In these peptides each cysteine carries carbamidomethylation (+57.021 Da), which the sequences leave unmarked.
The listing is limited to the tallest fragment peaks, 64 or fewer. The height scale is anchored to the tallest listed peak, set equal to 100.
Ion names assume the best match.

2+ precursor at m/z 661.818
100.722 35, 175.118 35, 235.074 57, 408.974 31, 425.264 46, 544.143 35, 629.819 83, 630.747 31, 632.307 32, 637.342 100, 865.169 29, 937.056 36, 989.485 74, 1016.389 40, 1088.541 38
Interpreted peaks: y1 +R (175.118), y3 +HL (425.264), y5 +PD (637.342), y9 (989.485), y10 +V (1088.541), b2 +SM[Oxidation] (235.074), precursor-CH4SO^2+ (629.819)
Candidate: SM[Oxidation]VGGTHPDHLR
Estimated confidence: high
Alternative assignments: n/a
Modifications: oxidation on M2
Theoretical neutral mass: 1321.6197 Da
Backbone bonds with an ion: 5 of 11
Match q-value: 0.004
From protein: TetR family transcriptional regulator (RL2910, Q1MF74)
Residues: 204-215
Organism: Rhizobium johnstonii

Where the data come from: Proteins were subjected to digestion with trypsin. The fragmentation method was HCD, and the measurements were made on Orbitrap Exploris 480.